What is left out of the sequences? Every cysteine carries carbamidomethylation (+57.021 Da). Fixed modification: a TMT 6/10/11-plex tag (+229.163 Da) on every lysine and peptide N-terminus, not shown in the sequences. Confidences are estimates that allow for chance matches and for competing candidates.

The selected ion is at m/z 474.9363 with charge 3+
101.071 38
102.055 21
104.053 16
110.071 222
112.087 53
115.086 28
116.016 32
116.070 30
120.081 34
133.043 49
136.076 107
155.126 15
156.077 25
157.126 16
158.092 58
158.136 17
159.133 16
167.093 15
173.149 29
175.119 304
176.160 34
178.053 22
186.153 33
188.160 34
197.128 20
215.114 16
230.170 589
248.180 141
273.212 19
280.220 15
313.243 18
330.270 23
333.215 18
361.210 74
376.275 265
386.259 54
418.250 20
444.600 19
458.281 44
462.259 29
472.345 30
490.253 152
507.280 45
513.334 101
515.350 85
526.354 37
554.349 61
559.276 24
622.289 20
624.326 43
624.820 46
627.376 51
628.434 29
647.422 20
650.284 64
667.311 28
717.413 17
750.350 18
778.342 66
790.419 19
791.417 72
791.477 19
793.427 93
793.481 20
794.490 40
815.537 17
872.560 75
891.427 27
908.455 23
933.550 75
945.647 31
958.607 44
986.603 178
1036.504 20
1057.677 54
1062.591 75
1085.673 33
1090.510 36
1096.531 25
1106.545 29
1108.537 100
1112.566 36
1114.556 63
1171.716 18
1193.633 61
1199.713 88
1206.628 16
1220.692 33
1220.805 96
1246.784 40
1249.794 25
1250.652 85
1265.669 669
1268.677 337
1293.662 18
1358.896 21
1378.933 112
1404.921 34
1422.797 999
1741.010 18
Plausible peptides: {"MECQLKR": 0.90}
PTMs: only the fixed ones
Formula: C54[13C]8H109N15[15N]2O16S2
Calculated monoisotopic mass: 1421.7889 Da
Error: -1.3 ppm
Matched intensity: 39%
Backbone bonds with an ion: 6 of 6
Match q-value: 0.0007
Organism: Homo sapiens
Order not fixed by the main ion series: none
Annotated peaks: precursor (1422.80) | whole tag (230.17) | y1 (175.12) | b2 (490.25) | y2-NH3 (515.35) | y5 (933.55) | y6 (1062.59) | b1 (361.21) | b4 (778.34) | b3 (650.28) | y1-NH3 (158.09) | imm(R-NH3) (112.09) | imm(C(cam)) (133.04) | imm(Q) (101.07) | y3-NH3 (628.43) | a2 (462.26) | b5 (891.43) | imm(E) (102.06) | a3 (622.29) | a1 (333.22) | a4 (750.35) | imm(M) (104.05)

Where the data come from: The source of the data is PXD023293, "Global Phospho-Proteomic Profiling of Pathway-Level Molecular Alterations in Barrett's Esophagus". Biological source: Homo sapiens. Experimental condition: material: esophageal biopsy; multiplexed: Barrett's esophagus, paired adjacent normal and non-Barrett's control biopsies. Protease: trypsin. Recorded on Q Exactive HF-X. The software merged each recognised isotope cluster into one peak at charge 1.